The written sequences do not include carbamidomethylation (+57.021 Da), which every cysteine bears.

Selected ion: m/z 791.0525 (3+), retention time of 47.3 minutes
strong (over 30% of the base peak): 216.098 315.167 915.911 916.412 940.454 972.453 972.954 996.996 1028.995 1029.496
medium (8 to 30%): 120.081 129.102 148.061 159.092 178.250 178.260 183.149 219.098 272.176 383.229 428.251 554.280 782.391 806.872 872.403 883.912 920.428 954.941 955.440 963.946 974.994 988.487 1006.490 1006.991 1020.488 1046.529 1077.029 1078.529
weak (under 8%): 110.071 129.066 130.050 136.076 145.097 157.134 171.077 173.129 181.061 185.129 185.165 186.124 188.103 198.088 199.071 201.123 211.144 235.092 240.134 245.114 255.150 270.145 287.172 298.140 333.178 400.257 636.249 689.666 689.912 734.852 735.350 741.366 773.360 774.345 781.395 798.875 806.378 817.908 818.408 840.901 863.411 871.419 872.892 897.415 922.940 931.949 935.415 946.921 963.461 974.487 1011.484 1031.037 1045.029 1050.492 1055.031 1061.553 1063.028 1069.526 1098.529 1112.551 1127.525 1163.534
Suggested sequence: TNVILSM(+15.99)DNNRSLDLDSIIAE + a sodium ion in place of a proton (+21.982 Da) (site open), 90%
Protein match: Keratin, type II cytoskeletal 1 (KRT1, P04264) | Organism: Homo sapiens
Peak assignments: 148.061 -> y1+ | 219.098 -> y2+ | 782.391 -> y7+ | 897.415 -> y8+ | 741.366 -> y13++ | 798.875 -> y14++ | 872.403 -> y15++ | 915.911 -> y16++ | 972.453 -> y17++ | 1028.995 -> y18++ | 1078.529 -> y19++ | 216.098 -> b2+ | 315.167 -> b3+ | 428.251 -> b4+ | 920.428 -> b16++ | 963.946 -> b17++ | 1020.488 -> b18++ | 1077.029 -> b19++ | 1112.551 -> b20++ | 130.050 -> y1-H2O+ | 883.912 -> y16-CH4SO++ | 940.454 -> y17-CH4SO++ | 996.996 -> y18-CH4SO++ | 1046.529 -> y19-CH4SO++ | 1069.526 -> y19-H2O++ | 198.088 -> b2-H2O+ | 199.071 -> b2-NH3+ | 298.140 -> b3-NH3+ | 954.941 -> b17-H2O++ | 955.440 -> b17-NH3++ | 1011.484 -> b18-H2O++ | 188.103 -> a2+ | 287.172 -> a3+ | 400.257 -> a4+ | 157.134 -> int(IA-CO) | 173.129 -> int(LS-CO) | 185.129 -> int(IA) | 201.123 -> int(LS) | 916.412 -> y16++ 13C | 972.954 -> y17++ 13C | 1029.496 -> y18++ 13C

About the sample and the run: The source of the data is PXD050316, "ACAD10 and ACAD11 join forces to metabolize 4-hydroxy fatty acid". Species of origin: Homo sapiens. Sample conditions: material: cell lysate affinity pull-down; extract: anti-HA pull-down. Protease: Glu-C. Mass spectrometer: Orbitrap Fusion Lumos. Fragmentation method: HCD.